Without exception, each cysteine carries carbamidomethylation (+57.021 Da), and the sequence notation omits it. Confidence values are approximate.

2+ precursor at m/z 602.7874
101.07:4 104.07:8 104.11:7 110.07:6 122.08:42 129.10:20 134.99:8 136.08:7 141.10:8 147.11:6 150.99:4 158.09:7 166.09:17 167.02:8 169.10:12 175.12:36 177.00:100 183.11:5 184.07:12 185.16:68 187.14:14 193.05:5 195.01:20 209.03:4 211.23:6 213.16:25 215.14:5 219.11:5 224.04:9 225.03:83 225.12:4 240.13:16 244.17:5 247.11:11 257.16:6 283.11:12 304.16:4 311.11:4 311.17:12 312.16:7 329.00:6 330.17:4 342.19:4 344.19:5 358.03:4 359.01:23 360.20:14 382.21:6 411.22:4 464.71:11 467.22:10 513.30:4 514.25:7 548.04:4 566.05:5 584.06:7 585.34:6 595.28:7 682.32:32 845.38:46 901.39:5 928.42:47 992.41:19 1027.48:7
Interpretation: IVM[Oxidation]YSQYER, 99%
Elemental formula: C53H81N13O17S; Theoretical neutral mass: 1203.5594 Da; Matched intensity: 36%; Cleavages seen: 7 of 8; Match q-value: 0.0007
Annotation: immonium Q (101.07) | immonium Y (136.08) | y1-NH3 (158.09) | y1 (175.12) | a2 (185.16) | b2 (213.16) | y2 (304.16) | b3 (360.20) | y3 (467.22) | y4 (595.28) | y5 (682.32) | y6 (845.38) | y7-CH4SO (928.42) | y7 (992.41) | y8-CH4SO (1027.48)

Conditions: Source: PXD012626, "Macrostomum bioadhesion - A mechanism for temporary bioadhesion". Biological source: Macrostomum lignano. Conditions of this sample: strain: DV1. Protein digestion was performed with trypsin. Recorded with HCD fragmentation (instrument: Q Exactive).